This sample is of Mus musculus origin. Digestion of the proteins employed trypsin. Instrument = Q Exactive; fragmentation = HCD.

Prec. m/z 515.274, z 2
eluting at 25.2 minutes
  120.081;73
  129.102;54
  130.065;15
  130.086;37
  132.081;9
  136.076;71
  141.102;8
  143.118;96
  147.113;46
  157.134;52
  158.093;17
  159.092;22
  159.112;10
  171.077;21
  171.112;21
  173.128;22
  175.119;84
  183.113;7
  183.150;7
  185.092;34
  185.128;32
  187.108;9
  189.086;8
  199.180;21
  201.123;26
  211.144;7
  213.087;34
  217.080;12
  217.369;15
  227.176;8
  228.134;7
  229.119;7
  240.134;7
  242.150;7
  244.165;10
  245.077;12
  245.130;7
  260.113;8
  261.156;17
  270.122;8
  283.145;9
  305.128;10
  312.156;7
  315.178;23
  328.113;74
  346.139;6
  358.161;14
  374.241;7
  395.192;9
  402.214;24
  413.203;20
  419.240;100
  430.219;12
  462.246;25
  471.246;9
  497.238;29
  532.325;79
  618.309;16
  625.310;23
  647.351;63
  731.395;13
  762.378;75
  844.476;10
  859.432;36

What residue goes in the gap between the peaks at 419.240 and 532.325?
The observed gap, 113.085, agrees with the residue mass of leucine or isoleucine (L/I), 113.084.

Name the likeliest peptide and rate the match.
#1 GLPDDIPFR (very strong)

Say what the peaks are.
imm(F) = 120.081 | a2 = 143.118 | y1-NH3 = 158.093 | b2 = 171.112 | y1 = 175.119 | internal-LP-CO = 183.150 | internal-PD-CO = 185.092 | internal-DI-CO = 201.123 | internal-LP = 211.144 | internal-PD = 213.087 | internal-DI = 229.119 | internal-PF = 245.130 | y5-H2O++ = 315.178 | internal-PDD = 328.113 | y3-NH3 = 402.214 | y3 = 419.240 | y7++ = 430.219 | y4 = 532.325 | y5 = 647.351 | y6 = 762.378 | y7 = 859.432